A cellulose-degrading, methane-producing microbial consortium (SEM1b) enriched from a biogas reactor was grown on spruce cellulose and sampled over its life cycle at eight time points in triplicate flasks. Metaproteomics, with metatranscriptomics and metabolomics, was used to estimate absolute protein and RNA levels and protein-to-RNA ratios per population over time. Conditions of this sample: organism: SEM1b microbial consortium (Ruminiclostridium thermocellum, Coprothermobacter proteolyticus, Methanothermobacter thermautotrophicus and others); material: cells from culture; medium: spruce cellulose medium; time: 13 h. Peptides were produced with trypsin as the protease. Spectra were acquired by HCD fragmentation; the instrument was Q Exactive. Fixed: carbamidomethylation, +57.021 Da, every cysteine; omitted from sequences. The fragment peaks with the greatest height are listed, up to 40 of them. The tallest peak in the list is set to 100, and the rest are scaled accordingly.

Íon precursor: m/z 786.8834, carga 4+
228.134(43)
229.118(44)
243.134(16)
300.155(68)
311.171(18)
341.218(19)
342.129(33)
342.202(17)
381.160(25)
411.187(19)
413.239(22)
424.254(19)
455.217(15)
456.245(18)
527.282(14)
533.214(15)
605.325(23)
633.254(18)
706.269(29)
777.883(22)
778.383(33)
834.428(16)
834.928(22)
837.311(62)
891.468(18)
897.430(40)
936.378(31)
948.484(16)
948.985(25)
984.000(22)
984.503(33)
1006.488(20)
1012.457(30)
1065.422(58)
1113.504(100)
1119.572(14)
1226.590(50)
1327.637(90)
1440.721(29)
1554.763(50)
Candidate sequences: {"GM[Oxidation]KEEDMVEIADLINLTITDYENSKEK": 0.95}
Mods: oxidation on M2
Elemental formula: C133H218N32O51S2
Theoretical neutral mass: 3143.4890 Da
Precursor error: +4.9 ppm
Explained intensity: 83%
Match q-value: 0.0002
Observed mass: 3143.504 Da
Residues the ladder does not order: G1-D6, D12-L13, Y21-E22, N23-K27
Fragment ions: y5 = 605.325, y7 = 897.430, y8 = 1012.457, y9 = 1113.504, y10 = 1226.590, y11 = 1327.637, y12 = 1440.721, y13 = 1554.763, y13^2+ = 777.883, y14^2+ = 834.428, y16^2+ = 948.484, y17^2+ = 984.000, b6 = 706.269, b7 = 837.311, b8 = 936.378, b9 = 1065.422, b9^2+ = 533.214, internal-IN = 228.134, internal-VE = 229.118, internal-EI = 243.134, internal-IAD = 300.155, internal-LIN = 341.218, internal-VEI = 342.202, internal-VEIA = 413.239, internal-DLIN = 456.245, y13^2+ isotope = 778.383, y14^2+ isotope = 834.928, y16^2+ isotope = 948.985, y17^2+ isotope = 984.503